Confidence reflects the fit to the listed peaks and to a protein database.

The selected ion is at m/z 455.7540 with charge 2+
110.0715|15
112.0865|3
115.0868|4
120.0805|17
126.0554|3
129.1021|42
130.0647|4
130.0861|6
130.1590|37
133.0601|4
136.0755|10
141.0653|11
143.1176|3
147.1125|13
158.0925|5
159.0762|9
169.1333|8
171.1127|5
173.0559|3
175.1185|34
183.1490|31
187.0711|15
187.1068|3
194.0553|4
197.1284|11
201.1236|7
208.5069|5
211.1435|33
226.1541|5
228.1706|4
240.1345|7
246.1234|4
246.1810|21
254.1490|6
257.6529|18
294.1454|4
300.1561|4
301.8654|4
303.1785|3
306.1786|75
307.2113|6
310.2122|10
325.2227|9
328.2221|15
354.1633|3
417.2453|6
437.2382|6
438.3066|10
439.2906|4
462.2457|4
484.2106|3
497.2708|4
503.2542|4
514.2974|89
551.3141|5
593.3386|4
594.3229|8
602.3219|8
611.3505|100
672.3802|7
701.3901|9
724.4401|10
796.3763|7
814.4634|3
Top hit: ADLPPLER (secure)
Modifications: none | Monoisotopic mass: 909.4920 Da | Precursor error: +1.6 ppm | Bond coverage: 5 of 7 | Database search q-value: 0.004
Peak labels:
112.09 immonium R-NH3
158.09 y1-NH3
159.08 a2
175.12 y1
183.15 int. LP-CO
187.07 b2
211.14 int. LP
257.65 y4²⁺
300.16 b3
306.18 y5²⁺
417.25 y3
437.24 int. PPLE
497.27 y4-NH3
514.30 y4
593.34 y5-H2O
594.32 y5-NH3
611.35 y5
724.44 y6

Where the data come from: The protease here was trypsin. Which instrument and fragmentation? Q Exactive and HCD.